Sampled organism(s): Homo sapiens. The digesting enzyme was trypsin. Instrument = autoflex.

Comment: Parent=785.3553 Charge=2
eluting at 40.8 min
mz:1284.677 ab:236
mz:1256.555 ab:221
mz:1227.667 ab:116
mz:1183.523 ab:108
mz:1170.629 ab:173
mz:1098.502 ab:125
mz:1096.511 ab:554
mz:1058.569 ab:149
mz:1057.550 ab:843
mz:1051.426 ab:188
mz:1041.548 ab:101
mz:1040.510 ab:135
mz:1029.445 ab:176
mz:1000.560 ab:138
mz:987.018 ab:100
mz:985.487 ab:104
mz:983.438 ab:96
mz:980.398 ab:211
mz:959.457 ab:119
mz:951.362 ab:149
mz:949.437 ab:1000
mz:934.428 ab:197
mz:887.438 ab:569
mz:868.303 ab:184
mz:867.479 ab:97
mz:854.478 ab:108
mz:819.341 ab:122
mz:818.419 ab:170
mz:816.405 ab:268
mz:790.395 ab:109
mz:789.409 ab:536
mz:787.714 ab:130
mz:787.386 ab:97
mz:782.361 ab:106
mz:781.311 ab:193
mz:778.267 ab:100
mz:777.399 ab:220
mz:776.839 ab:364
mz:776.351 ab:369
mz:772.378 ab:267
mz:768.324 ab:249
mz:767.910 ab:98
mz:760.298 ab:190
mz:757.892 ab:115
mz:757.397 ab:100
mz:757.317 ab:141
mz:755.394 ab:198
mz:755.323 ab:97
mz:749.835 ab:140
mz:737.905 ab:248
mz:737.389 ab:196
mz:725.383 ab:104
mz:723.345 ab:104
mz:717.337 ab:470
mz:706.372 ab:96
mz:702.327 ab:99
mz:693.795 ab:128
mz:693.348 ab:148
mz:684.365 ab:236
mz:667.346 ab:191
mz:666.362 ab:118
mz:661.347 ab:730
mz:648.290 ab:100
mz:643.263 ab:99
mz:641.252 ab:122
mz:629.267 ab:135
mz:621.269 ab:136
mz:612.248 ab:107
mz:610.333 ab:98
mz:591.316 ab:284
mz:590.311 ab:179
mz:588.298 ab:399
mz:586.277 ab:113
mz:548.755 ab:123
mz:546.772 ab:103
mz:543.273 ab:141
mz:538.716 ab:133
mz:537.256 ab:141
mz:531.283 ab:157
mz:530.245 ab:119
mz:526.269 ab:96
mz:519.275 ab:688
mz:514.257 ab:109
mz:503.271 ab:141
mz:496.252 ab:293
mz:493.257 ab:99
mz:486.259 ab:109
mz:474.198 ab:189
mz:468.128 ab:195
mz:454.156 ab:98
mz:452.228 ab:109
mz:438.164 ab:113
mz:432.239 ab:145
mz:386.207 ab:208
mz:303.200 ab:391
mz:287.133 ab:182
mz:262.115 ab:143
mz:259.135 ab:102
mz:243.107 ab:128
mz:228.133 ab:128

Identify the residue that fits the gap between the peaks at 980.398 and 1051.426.
The gap amounts to 71.028; the matching residue is alanine (A) at residue mass 71.037.

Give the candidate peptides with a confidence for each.
ALEC(+57.02)FC(+57.02)QAASEVGK
Posterior probability: 99%

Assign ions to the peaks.
y3: 303.200
y4: 432.239
y5: 519.275
y6: 590.311
y7: 661.347
y8: 789.409
y9: 949.437
y10: 1096.511
y10^2: 548.755
y11: 1256.555
y13^2: 749.835
b4: 474.198
b5: 621.269
b6: 781.311
b8: 980.398
b9: 1051.426
y8-17: 772.378
y8-18^2: 386.207
precursor-18^2: 776.351
precursor-17^2: 776.839
Apparently also in the isolation window: GAGTGGLGLAVEGPSEAK/2 at m/z 785.90, with b4 287.133, b7 514.257, y6 588.298, b9 684.365, y7 717.337, y8 816.405, y9 887.438, y11 1057.550, y12 1170.629, y14 1284.677